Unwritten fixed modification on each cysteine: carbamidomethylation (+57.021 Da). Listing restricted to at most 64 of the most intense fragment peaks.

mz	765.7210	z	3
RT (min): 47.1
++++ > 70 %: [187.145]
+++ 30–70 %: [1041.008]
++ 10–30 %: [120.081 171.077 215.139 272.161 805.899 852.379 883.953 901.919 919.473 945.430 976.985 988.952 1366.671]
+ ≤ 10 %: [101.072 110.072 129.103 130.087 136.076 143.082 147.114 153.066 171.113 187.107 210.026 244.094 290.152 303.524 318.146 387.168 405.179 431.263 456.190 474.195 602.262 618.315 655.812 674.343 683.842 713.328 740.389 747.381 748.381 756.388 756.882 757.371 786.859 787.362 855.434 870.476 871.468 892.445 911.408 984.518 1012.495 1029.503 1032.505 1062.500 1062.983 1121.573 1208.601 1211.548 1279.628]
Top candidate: TLGADAGVMISASHNPVQDNGIK
Confidence: 0.99
Modified residues: none
Chemical formula: C96H159N29O34S
Monoisotopic mass: 2294.1325 Da
Share of listed intensity explained: 56%
Cleavages seen: 17 of 22
Marked peaks:
- a2, 187.145
- y21^2+, 1041.008
- b2, 215.139
- y17^2+, 883.953
- b3, 272.161
- y18^2+, 919.473
- y19^2+, 976.985
- y15^2+, 805.899
- y13, 1366.671
- y8, 870.476
- y1-H2O, 129.103
- y13^2+, 683.842
- immonium Q, 101.072
- y1, 147.114
- y21-NH3^2+, 1032.505
- LG internal, 171.113
- y14^2+, 740.389
- y9, 984.518
- y20^2+, 1012.495
- y4, 431.263
- QD internal, 244.094
- y7-NH3, 756.388
- y16^2+, 855.434
- y11, 1208.601
- y10, 1121.573
- y6, 674.343
- immonium H, 110.072
- y1-NH3, 130.087
- y12, 1279.628

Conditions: organism=Cohnella sp. Digestion: trypsin. How were the spectra acquired? On Q Exactive HF, using HCD.